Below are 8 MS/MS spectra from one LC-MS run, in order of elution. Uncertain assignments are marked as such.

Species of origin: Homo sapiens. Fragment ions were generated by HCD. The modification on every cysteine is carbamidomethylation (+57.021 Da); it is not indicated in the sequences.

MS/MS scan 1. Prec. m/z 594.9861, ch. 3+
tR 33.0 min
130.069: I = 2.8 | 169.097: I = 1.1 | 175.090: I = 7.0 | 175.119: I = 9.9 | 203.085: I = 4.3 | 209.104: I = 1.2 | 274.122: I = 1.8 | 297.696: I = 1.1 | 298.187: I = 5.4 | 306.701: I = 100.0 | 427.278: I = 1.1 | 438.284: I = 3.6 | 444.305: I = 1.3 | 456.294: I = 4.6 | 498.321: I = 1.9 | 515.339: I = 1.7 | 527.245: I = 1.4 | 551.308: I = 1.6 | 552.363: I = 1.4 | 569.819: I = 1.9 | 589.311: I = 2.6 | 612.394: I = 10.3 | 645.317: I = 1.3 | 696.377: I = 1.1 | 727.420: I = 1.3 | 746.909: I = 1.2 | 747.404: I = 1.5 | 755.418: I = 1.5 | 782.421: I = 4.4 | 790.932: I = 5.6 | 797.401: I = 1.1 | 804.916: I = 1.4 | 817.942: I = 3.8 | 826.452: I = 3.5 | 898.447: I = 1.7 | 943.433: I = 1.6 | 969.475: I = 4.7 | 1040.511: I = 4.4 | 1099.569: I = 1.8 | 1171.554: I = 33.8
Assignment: MAATNRPNSIDPALRR (99%)
Modified residues: none | Precursor error: +2.6 ppm | Protein match: Transitional endoplasmic reticulum ATPase (VCP, P55072) | Residues: 344-359 | Observed mass: 1781.936 Da
Explained peaks:
y5++: 306.701
b11: 1171.554
y5: 612.394
y1: 175.119
a2: 175.090
y14++: 790.932
y5-NH3++: 298.187
y14-NH3++: 782.421
b2: 203.085
y15-NH3++: 817.942
PALR internal: 438.284
y15++: 826.452
precursor-NH3+++: 589.311
y10++: 569.819
b3: 274.122
y4: 515.339
y15+++: 551.308
b9: 943.433
y13++: 755.418
b15++: 804.916
PNSID internal: 527.245
b6: 645.317
y6: 727.420
y3: 444.305
y13-NH3++: 746.909
PA internal: 169.097
y3-NH3: 427.278
y12-NH3++: 696.377

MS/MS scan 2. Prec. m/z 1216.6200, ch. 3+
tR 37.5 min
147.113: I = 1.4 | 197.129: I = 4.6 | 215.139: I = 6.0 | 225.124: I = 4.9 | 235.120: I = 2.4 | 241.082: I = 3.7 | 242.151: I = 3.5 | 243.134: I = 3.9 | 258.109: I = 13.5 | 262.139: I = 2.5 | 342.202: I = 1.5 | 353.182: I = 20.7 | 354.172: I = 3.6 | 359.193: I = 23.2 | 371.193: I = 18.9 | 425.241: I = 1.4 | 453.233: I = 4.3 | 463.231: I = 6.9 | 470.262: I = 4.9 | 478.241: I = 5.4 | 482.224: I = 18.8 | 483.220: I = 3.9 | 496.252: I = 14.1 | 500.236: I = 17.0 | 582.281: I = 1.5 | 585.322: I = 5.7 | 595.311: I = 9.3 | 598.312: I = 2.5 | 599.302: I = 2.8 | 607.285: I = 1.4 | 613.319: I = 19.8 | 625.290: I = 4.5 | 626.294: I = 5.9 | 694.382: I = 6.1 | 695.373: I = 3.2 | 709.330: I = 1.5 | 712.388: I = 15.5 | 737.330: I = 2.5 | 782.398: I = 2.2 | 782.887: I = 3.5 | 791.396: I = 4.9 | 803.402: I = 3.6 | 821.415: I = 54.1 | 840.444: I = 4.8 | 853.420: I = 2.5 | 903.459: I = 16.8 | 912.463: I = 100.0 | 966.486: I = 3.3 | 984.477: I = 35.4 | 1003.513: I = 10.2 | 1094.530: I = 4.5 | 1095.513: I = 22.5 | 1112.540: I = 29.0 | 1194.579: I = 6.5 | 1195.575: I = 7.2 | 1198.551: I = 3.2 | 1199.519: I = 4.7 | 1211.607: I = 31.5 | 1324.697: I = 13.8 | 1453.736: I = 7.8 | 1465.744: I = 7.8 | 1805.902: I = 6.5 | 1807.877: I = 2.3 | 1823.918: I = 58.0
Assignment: PQVTWEDIGGLEDVKRELQELVQYPVEHPDK picked at isotope +1 (85%)
Modified residues: none | Protein match: Transitional endoplasmic reticulum ATPase (VCP, P55072) | Residues: 472-502 | Observed mass: 3646.838 Da (M+1 peak)
Explained peaks:
b16++: 912.463
b16: 1823.918
y7: 821.415
y8: 984.477
y10: 1211.607
y9: 1112.540
y3: 359.193
y9-NH3: 1095.513
ELQ-H2O internal: 353.182
ELQ internal: 371.193
ELQE internal: 500.236
b16-H2O++: 903.459
y4: 496.252
y11: 1324.697
QE internal: 258.109
y12: 1453.736
y10-NH3 M+1: 1195.575
PVEH internal: 463.231
y10-NH3: 1194.579
b16-H2O: 1805.902
LE-CO internal: 215.139
y5 M+1: 626.294
y4-H2O: 478.241
y13++: 791.396
LE-H2O internal: 225.124
QELV internal: 470.262
PV internal: 197.129
y9-H2O: 1094.530
y5: 625.290
LE internal: 243.134
y6-NH3++: 354.172
y7-H2O: 803.402
y13-NH3++: 782.887
LQ internal: 242.151
y2: 262.139
HP internal: 235.120
y13-H2O++: 782.398
ELV internal: 342.202
y1: 147.113
y5-H2O: 607.285

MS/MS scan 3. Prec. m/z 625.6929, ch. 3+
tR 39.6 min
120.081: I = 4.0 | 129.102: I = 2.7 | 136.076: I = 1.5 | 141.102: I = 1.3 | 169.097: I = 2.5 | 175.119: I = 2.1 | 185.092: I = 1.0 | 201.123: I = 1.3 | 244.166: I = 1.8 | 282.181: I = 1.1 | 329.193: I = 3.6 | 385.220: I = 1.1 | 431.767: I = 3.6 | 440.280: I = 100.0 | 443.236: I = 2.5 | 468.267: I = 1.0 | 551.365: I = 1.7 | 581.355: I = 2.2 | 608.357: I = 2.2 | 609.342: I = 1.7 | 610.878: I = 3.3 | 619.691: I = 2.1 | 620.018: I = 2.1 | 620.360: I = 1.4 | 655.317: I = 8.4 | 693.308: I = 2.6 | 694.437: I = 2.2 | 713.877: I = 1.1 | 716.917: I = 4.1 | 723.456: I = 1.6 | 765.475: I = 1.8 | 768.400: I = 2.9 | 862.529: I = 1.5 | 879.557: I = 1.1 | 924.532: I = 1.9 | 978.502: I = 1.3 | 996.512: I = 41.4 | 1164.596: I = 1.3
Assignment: ATNRPDLLDPALLRPGR (45%) or ATNRPDIIDPAILRPGR (45%)
Observed mass: 1874.057 Da
Explained peaks (top candidate):
y8++: 440.280
b9: 996.512
b6: 655.317
y13++: 716.917
y3: 329.193
y8-NH3++: 431.767
y11++: 610.878
b7: 768.400
b4: 443.236
PA internal: 169.097
y5-NH3: 581.355
y6-NH3: 694.437
precursor-NH3+++: 620.018
y1: 175.119
precursor-H2O+++: 619.691
y7-NH3: 765.475
PALLR internal: 551.365
y8-NH3: 862.529
PA-CO internal: 141.102
b9-H2O: 978.502
b11: 1164.596
y8: 879.557
PAL internal: 282.181
y4-NH3: 468.267

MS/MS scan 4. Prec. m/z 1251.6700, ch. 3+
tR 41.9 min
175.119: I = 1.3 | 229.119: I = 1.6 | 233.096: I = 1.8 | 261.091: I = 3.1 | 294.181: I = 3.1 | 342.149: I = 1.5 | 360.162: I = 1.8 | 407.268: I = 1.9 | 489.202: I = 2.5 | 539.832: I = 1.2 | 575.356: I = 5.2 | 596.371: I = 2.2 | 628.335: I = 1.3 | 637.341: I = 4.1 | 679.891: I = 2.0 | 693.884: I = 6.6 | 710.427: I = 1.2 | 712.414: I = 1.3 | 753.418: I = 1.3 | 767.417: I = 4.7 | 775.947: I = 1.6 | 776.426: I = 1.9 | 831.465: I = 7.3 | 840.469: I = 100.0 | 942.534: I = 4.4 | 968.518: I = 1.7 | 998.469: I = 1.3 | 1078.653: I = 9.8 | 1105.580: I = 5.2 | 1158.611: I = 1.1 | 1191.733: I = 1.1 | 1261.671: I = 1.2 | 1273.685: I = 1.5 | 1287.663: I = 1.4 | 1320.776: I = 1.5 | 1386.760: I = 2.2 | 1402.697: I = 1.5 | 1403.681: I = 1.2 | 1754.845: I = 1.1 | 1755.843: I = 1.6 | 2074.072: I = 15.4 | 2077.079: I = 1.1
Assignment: [Acetyl]-EVGYDDIGGCRKQLAQIKEMVELPLRHPALFK (90%)
Modified residues: acetylation on the N-terminus | Precursor error: +9.0 ppm | Protein match: Transitional endoplasmic reticulum ATPase (VCP, P55072) | Residues: 200-231 | Observed mass: 3751.988 Da
Explained peaks:
y14++: 840.469
y9: 1078.653
y14-H2O++: 831.465
y5: 575.356
EM internal: 261.091
y2: 294.181
EMVE internal: 489.202
y10++: 596.371
y3: 407.268
EM-CO internal: 233.096
y13++: 775.947
DI internal: 229.119
y11: 1320.776
y6: 712.414
y12++: 710.427
y9++: 539.832
y10: 1191.733

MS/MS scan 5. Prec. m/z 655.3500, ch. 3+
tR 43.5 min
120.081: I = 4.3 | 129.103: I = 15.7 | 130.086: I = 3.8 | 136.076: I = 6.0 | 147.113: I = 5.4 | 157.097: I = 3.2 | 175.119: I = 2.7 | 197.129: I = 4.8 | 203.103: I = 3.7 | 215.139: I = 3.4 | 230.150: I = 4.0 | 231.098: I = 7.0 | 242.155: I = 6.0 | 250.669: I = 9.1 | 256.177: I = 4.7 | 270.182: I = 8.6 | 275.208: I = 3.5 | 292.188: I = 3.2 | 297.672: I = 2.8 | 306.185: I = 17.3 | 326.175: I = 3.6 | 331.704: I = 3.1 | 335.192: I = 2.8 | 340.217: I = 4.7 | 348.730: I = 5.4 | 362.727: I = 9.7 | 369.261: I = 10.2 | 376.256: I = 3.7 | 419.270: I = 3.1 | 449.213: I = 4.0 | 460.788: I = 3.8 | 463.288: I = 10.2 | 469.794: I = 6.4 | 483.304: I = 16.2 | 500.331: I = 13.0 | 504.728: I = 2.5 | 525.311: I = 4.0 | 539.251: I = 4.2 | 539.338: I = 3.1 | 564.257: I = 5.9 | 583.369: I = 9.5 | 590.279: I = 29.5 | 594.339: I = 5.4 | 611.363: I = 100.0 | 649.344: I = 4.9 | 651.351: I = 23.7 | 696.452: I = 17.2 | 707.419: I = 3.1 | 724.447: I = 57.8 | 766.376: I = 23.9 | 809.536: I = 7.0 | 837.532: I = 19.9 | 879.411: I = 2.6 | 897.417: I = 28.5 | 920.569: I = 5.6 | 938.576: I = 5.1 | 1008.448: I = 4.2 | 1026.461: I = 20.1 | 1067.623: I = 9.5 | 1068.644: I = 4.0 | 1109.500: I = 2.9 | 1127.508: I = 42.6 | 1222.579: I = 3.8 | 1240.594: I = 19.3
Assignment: RVINQILTEMDGMSTKK (99%)
Modified residues: none | Precursor error: +2.6 ppm | Protein match: Transitional endoplasmic reticulum ATPase (VCP, P55072) | Residues: 599-615 | Observed mass: 1963.028 Da
Explained peaks:
b5: 611.363
b6: 724.447
y10: 1127.508
y8: 897.417
y7: 766.376
y6: 651.351
y9: 1026.461
b7: 837.532
y11: 1240.594
b5++: 306.185
a6: 696.452
b4: 483.304
y1-H2O: 129.103
y4: 463.288
b3: 369.261
b6++: 362.727
b9: 1067.623
a5: 583.369
TE internal: 231.098
a7: 809.536
b8++: 469.794
b4++: 242.155
y10++: 564.257
b8-H2O: 920.569
y1: 147.113
b8: 938.576
precursor-H2O+++: 649.344
LT-H2O internal: 197.129
b2: 256.177
b2-NH3++: 120.081
y9-H2O: 1008.448
TK internal: 230.150
b9-H2O++: 525.311
y8++: 449.213
y1-NH3: 130.086
y11-H2O: 1222.579
b8-H2O++: 460.788
y3: 376.256
TE-CO internal: 203.103
y6++: 326.175
y2: 275.208
LT internal: 215.139
b6-NH3: 707.419
b7++: 419.270
y10-H2O: 1109.500
y8-H2O: 879.411
y9-H2O++: 504.728

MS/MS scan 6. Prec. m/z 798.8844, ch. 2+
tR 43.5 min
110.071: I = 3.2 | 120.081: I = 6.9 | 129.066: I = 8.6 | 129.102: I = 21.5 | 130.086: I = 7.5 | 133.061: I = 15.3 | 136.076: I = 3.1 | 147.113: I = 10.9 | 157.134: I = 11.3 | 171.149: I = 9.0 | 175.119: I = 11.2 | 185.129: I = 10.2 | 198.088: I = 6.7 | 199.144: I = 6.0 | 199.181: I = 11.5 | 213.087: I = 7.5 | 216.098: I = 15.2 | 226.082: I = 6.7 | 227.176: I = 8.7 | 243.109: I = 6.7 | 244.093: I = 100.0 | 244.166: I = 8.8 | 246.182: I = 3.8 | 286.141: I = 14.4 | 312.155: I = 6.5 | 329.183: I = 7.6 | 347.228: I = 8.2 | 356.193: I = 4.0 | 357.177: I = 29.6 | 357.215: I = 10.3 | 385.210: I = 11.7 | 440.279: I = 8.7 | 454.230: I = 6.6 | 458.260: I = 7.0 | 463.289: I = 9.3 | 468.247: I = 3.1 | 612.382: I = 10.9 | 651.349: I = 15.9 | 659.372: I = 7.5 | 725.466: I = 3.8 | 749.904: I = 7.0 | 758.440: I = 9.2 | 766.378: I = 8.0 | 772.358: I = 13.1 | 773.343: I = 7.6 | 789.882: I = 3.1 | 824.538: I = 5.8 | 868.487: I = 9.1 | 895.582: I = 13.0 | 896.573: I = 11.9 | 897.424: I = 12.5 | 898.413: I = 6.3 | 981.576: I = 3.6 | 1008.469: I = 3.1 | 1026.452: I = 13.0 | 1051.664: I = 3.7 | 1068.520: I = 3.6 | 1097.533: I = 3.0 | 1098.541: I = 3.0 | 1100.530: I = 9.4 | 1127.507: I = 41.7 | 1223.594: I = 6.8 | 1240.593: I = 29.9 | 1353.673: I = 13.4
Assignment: N[Deamidated]QILTEMDGMSTKK (60%) or NQ[Deamidated]ILTEMDGMSTKK (40%)
Protein match: Transitional endoplasmic reticulum ATPase (VCP, P55072) | Residues: 602-615 | Observed mass: 1595.754 Da
Explained peaks (top candidate):
b2: 244.093
y10: 1127.507
y11: 1240.593
b3: 357.177
y1-H2O: 129.102
y6: 651.349
a2: 216.098
y12: 1353.673
y9: 1026.452
y8: 897.424
IL-CO internal: 199.181
y1: 147.113
y4: 463.289
IL internal: 227.176
y7: 766.378
a3: 329.183
y1-NH3: 130.086
b2-H2O: 226.082
precursor-H2O++: 789.882

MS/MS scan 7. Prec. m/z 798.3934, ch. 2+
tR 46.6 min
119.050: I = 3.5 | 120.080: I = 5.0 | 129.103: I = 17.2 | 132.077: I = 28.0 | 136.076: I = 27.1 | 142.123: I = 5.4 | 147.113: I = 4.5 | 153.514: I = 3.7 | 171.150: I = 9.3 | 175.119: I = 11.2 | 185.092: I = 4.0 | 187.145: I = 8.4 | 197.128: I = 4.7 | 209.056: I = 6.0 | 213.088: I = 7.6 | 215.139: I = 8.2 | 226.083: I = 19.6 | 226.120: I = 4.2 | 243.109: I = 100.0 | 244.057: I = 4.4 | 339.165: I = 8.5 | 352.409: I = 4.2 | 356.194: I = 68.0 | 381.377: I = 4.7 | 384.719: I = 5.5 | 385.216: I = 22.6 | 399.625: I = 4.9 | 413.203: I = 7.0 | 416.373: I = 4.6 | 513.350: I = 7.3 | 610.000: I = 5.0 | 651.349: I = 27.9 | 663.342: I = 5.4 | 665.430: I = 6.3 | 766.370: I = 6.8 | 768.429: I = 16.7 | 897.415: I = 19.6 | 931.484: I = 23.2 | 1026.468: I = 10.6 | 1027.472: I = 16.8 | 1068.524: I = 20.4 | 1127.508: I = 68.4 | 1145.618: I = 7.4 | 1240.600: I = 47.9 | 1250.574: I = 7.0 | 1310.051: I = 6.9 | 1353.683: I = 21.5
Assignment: NQILTEMDGMSTKK (99%)
Modified residues: none | Precursor error: +1.7 ppm | Protein match: Transitional endoplasmic reticulum ATPase (VCP, P55072) | Residues: 602-615 | Observed mass: 1594.772 Da
Explained peaks:
b2: 243.109
y10: 1127.508
b3: 356.194
y11: 1240.600
y6: 651.349
y12: 1353.683
y8: 897.415
b2-NH3: 226.083
y1-H2O: 129.103
y9: 1026.468
b3-NH3: 339.165
LT-CO internal: 187.145
LT internal: 215.139
y7: 766.370
LT-H2O internal: 197.128
y1: 147.113

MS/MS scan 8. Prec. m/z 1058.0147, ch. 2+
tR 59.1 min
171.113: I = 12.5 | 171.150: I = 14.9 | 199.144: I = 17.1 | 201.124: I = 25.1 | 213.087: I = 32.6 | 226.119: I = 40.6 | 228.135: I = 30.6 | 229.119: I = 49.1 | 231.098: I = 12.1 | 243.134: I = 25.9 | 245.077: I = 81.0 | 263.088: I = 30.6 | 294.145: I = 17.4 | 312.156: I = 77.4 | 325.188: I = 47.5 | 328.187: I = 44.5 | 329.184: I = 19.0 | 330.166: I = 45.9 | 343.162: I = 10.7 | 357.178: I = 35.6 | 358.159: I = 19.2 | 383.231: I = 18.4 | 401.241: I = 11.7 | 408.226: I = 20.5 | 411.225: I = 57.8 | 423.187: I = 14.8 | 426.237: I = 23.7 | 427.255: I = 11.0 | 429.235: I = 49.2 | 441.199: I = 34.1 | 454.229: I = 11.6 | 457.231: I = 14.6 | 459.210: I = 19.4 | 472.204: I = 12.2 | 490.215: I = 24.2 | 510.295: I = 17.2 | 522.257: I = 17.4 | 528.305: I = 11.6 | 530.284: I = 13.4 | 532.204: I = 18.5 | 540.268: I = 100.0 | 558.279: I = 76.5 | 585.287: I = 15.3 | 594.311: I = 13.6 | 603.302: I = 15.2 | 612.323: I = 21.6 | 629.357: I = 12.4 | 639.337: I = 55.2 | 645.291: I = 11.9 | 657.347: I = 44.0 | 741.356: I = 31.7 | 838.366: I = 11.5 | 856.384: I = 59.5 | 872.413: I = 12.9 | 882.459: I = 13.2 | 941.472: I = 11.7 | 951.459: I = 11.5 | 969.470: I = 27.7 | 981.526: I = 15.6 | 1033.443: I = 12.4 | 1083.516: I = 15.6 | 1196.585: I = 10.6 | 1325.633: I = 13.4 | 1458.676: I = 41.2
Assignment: ETVVEVPQVTWEDIGGLED (99%)
Modified residues: none | Precursor error: +4.4 ppm | Protein match: Transitional endoplasmic reticulum ATPase (VCP, P55072) | Residues: 466-484 | Observed mass: 2114.015 Da
Explained peaks:
b5-H2O: 540.268
y2-H2O: 245.077
b3-H2O: 312.156
b5: 558.279
b4-H2O: 411.225
b6-H2O: 639.337
b4: 429.235
VE internal: 229.119
VPQ internal: 325.188
b3: 330.166
VVE internal: 328.187
b6: 657.347
y13: 1458.676
PQ internal: 226.119
GGLE internal: 357.178
b2-H2O: 213.087
PQVTWE internal: 741.356
QV internal: 228.135
y2: 263.088
LE internal: 243.134
TV internal: 201.124
y5: 490.215
PQVT internal: 426.237
y3-H2O: 358.159
QVT internal: 329.184
TWED internal: 532.204
VV internal: 199.144
b9: 981.526
y6-H2O: 585.287
y6: 603.302
VV-CO internal: 171.150
a5: 530.284
b8: 882.459
IG internal: 171.113
y9: 1033.443
y5-H2O: 472.204
b2: 231.098
a4: 401.241
EVPQ internal: 454.229
VVEV internal: 427.255
DIGG internal: 343.162